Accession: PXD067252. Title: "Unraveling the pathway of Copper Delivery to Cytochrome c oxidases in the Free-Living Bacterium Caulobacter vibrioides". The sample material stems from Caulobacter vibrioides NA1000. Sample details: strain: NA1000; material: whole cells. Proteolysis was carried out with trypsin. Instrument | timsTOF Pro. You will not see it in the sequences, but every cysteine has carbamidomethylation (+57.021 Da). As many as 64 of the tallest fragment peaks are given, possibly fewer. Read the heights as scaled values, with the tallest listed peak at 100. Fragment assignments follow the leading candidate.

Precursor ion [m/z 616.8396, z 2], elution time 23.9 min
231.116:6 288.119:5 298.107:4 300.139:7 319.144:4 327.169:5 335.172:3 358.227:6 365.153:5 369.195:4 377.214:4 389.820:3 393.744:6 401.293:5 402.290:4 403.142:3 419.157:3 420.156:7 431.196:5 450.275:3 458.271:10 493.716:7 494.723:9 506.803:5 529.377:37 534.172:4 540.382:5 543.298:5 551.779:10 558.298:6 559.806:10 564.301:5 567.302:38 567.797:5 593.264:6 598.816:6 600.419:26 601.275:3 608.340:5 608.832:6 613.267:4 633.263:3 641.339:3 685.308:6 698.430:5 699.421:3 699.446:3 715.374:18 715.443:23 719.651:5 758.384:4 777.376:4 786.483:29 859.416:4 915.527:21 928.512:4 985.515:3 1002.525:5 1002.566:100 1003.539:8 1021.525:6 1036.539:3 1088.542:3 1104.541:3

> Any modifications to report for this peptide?
No, none.

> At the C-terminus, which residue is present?
That is arginine (R).

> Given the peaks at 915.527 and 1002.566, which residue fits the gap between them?
The step is 87.039; serine (S) has residue mass 87.032 and matches it.

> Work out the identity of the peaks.
401.293	y3
529.377	y4
600.419	y5
715.443	y6
358.227	y6++
786.483	y7
393.744	y7++
915.527	y8
458.271	y8++
1002.566	y9
567.302	y10++
231.116	b2
633.263	b6
698.430	y6-NH3
985.515	y9-NH3
558.298	y10-H2O++
300.139	b3-H2O
288.119	internal SEA
419.157	internal MSEA

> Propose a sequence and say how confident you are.
1. VMSEADAKIIR - 99%

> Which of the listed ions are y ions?
y3, y4, y5, y6, y7, y8, y9 and y10.

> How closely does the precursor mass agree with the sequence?
With a calculated m/z of 616.8370, the error comes to +4.2 ppm.